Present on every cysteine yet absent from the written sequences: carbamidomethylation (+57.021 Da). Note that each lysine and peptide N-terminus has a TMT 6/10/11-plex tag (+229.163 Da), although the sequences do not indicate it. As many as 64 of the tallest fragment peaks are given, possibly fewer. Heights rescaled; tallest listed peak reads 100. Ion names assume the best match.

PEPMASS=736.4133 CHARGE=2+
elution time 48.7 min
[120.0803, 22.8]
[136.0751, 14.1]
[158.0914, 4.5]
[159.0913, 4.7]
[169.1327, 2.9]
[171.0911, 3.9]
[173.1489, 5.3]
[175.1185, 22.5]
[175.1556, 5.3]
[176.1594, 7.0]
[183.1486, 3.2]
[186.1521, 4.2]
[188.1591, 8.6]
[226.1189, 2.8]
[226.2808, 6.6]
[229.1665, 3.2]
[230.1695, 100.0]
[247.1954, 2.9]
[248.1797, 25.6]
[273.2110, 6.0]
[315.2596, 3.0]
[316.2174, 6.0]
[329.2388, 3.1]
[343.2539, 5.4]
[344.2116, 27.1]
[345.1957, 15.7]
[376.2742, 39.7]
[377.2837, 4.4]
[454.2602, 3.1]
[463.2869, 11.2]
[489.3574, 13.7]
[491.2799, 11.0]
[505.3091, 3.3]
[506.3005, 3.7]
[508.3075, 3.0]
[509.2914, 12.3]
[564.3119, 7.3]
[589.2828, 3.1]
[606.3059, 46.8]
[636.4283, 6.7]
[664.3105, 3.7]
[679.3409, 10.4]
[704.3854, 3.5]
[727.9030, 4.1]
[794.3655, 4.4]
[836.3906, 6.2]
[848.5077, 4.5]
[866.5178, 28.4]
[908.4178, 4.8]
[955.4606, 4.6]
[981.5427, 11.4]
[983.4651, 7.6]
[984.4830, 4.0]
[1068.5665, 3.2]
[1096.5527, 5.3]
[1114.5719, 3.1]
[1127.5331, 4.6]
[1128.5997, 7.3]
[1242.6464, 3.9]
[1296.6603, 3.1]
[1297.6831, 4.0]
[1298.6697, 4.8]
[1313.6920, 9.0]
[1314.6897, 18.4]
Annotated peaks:
- 376.2742: y1
- 489.3574: y2
- 636.4283: y3
- 866.5178: y5
- 981.5427: y6
- 1128.5997: y7
- 344.2116: b1
- 491.2799: b2
- 606.3059: b3
- 836.3906: b5
- 983.4651: b6
- 1096.5527: b7
- 848.5077: y5-H2O
- 589.2828: b3-NH3
- 316.2174: a1
- 463.2869: a2
- 727.9030: prec-NH3(2+)
- 120.0803: Imm-F
- 230.1695: cleaved tag
ID: NFN[+0.9840]ETFLK
Probability correct: 99%
PTMs: deamidation on N3 | Elemental formula: C63[13C]8H108N12[15N]2O19 | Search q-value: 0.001 | From protein: N-alpha-acetyltransferase 15, NatA auxiliary subunit (NAA15, Q9BXJ9) | Species: Homo sapiens | Neutral mass: 1470.812 Da | Order not fixed by the main ion series: E4-T5

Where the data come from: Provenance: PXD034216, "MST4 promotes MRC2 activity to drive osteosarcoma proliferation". Biological source: Homo sapiens. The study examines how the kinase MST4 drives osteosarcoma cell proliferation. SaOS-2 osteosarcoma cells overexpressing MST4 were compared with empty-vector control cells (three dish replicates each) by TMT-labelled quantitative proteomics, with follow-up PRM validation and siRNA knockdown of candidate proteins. Sample details: strain: SaOS-2; material: osteosarcoma cells; tmt mix: MST4 overexpression and empty vector control, three replicates each. enzyme=trypsin. These are HCD spectra acquired on Orbitrap Fusion.